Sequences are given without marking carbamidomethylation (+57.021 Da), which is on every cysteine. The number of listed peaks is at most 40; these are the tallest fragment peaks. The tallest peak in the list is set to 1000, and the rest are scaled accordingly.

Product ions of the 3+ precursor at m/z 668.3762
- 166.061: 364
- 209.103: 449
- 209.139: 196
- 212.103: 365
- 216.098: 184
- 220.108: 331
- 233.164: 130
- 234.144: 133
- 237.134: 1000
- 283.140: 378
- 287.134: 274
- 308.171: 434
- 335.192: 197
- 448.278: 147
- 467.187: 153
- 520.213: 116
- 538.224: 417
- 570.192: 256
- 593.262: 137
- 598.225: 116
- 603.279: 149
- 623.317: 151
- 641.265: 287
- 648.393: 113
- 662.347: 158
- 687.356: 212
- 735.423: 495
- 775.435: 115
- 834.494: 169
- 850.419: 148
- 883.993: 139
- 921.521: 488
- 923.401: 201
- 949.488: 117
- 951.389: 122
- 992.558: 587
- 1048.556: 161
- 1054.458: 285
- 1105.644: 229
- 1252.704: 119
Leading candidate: VHASLDKFLASVSTVLTSK
Confidence: very high, 99%
Other contenders: none
Mods: none
Precursor error: -1.6 ppm
Share of listed intensity explained: 49%
Bonds covered: 13 of 18
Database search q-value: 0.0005
Termini: one end was not made by the enzyme
Order taken from the database: V1-H2, S4-D6, T14-V15, S18-K19
Fragment assignments:
- 166.061: 364 ?
- 209.103: 449 int HA
- 209.139: 196 a2
- 212.103: 365 ?
- 216.098: 184 ?
- 220.108: 331 ?
- 233.164: 130 ?
- 234.144: 133 y2
- 237.134: 1000 b2
- 283.140: 378 ?
- 287.134: 274 ?
- 308.171: 434 b3
- 335.192: 197 y3
- 448.278: 147 y4
- 467.187: 153 ?
- 520.213: 116 ?
- 538.224: 417 ?
- 570.192: 256 ?
- 593.262: 137 ?
- 598.225: 116 ?
- 603.279: 149 ?
- 623.317: 151 b6
- 641.265: 287 ?
- 648.393: 113 y6
- 662.347: 158 ?
- 687.356: 212 ?
- 735.423: 495 y7
- 775.435: 115 ?
- 834.494: 169 y8
- 850.419: 148 ?
- 883.993: 139 y17++
- 921.521: 488 y9
- 923.401: 201 ?
- 949.488: 117 ?
- 951.389: 122 ?
- 992.558: 587 y10
- 1048.556: 161 ?
- 1054.458: 285 ?
- 1105.644: 229 y11
- 1252.704: 119 y12

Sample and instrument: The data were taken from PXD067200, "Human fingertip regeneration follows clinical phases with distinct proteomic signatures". The sample derives from Homo sapiens. Sample conditions: material: wound fluid; clinical group: fingertip amputation wound; treatment: silicone finger cap. Proteins were subjected to digestion with trypsin. Spectrometer: Q Exactive HF.